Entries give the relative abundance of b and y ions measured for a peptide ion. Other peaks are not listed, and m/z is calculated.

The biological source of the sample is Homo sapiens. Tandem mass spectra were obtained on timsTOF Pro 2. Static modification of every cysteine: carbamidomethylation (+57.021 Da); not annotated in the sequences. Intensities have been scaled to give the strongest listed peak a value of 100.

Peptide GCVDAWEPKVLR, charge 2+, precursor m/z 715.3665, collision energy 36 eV
288.2030: 25% "y(2)"
503.1919: 68% "b(5)"
612.4191: 23% "y(5)"
741.4617: 70% "y(6)"
927.5411: 100% "y(7)"
998.5782: 66% "y(8)"
1212.6736: 98% "y(10)"

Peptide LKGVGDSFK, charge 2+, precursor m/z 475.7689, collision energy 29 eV
242.1863: 23% "b(2)"
294.1812: 18% "y(2)"
299.2078: 17% "b(3)"
381.2133: 46% "y(3)"
398.2762: 21% "b(4)"
553.2617: 100% "y(5)"
652.3301: 27% "y(6)"
709.3515: 66% "y(7)"
837.4465: 24% "y(8)"

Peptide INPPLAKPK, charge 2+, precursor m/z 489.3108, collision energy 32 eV
372.2605: 19% "y(3)"
535.3239: 19% "b(5)"
556.3817: 100% "y(5)"
653.4344: 66% "y(6)"
750.4872: 64% "y(7)"
831.5087: 19% "b(8)"

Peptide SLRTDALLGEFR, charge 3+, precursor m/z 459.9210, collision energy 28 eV
226.1186: 20% "y(3)(2+)"
379.2138: 32% "b(7)(2+)"
508.2514: 100% "y(4)"
511.2693: 7% "y(9)(2+)"
621.3355: 37% "y(5)"
734.4196: 36% "y(6)"

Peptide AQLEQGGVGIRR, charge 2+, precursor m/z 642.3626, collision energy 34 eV
313.1870: 62% "b(3)"
442.2296: 68% "b(4)"
444.3041: 93% "y(3)"
501.3256: 35% "y(4)"
570.2882: 88% "b(5)"
600.3940: 54% "y(5)"
657.4155: 14% "y(6)"
714.4370: 100% "y(7)"
783.3995: 29% "b(8)"
1084.6222: 35% "y(10)"

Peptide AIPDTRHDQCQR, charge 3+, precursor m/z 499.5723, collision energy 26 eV
463.2082: 16% "y(3)"
550.7543: 60% "y(8)(2+)"
591.2668: 31% "y(4)"
608.2678: 25% "y(9)(2+)"
656.7942: 100% "y(10)(2+)"
843.3526: 42% "y(6)"

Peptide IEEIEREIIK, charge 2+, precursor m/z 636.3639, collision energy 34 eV
243.1339: 21% "b(2)"
260.1969: 19% "y(2)"
372.1765: 34% "b(3)"
373.2809: 10% "y(3)"
485.2606: 56% "b(4)"
614.3032: 41% "b(5)"
770.4043: 20% "b(6)"
787.4672: 100% "y(6)"
900.5513: 26% "y(7)"
1029.5939: 45% "y(8)"

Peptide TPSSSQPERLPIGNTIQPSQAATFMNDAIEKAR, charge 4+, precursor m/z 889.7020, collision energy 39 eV
199.1077: 93% "b(2)"
460.2038: 18% "b(5)"
503.2936: 38% "y(4)"
542.2751: 46% "b(10)(2+)"
648.3243: 38% "y(11)(2+)"
683.8428: 20% "y(12)(2+)"
875.4330: 100% "y(16)(2+)"
1047.5251: 20% "y(9)"
1132.0604: 91% "y(21)(2+)"
1194.5936: 20% "y(10)"
1237.1288: 21% "y(23)(2+)"
1293.6797: 39% "b(12)"
1295.6412: 41% "y(11)"

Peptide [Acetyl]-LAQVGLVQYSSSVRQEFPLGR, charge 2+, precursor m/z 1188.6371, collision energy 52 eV
442.2773: 51% "y(4)"
511.2875: 55% "b(5)"
624.3715: 86% "b(6)"
723.4399: 31% "b(7)"
1188.6260: 98% "b(11)"
1188.6484: 100% "y(10)"